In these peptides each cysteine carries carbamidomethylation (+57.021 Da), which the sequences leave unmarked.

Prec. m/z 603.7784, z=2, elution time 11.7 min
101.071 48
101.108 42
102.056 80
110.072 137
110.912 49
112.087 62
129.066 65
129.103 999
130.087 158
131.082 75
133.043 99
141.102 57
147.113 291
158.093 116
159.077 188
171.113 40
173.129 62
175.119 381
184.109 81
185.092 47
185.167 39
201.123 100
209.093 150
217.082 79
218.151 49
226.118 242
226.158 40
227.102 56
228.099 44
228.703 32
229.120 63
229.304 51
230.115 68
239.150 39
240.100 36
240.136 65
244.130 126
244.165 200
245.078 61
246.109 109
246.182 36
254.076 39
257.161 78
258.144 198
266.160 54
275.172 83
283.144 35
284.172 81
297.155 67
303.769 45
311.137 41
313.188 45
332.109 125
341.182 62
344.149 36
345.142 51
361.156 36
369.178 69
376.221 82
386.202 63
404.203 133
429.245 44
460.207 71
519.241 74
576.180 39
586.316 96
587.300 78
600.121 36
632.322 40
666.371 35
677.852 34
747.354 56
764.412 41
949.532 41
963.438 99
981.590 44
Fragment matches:
y1: 147.113
y2: 275.172
y4: 519.241
y5: 632.322
y6: 747.354
y8: 963.438
b2: 244.130
b4: 460.207
y1-H2O: 129.103
y1-NH3: 130.087
y2-H2O: 257.161
y2-NH3: 258.144
y3-H2O: 386.202
b2-H2O: 226.118
b2-NH3: 227.102
int(SED): 332.109
int(DLD): 344.149
Imm-Q: 101.071
Imm-K: 101.108
Imm-E: 102.056
Proposed peptide: DKSEDLDEQK
Reliability: near certain
Modifications: none | Molecular formula: C48H79N13O23 | Explained intensity: 42% | Bond coverage: 6 of 9 | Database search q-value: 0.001 | Protein: Multidrug resistance protein 5, isoform E (Mrp5, A0A0B4KGI0) | Observed mass: 1205.542 Da | Residues whose order the peaks leave open: D1-K2, S3-E4, D7-E8

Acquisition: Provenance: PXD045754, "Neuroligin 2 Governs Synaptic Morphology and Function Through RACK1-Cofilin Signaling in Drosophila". Organism(s): Drosophila melanogaster. The study asks how Drosophila Neuroligin 2 (DNlg2) controls F-actin assembly at the neuromuscular junction. Mass spectrometry was used to find DNlg2-interacting proteins. One experiment used GFP-Trap pull-down of EGFP-tagged DNlg2 against a GFP-only control. The other used GST pull-downs of the extracellular and intracellular DNlg2 fragments incubated with adult fly head lysate. The digesting enzyme was trypsin. Tandem mass spectra were obtained on Q Exactive by means of HCD fragmentation.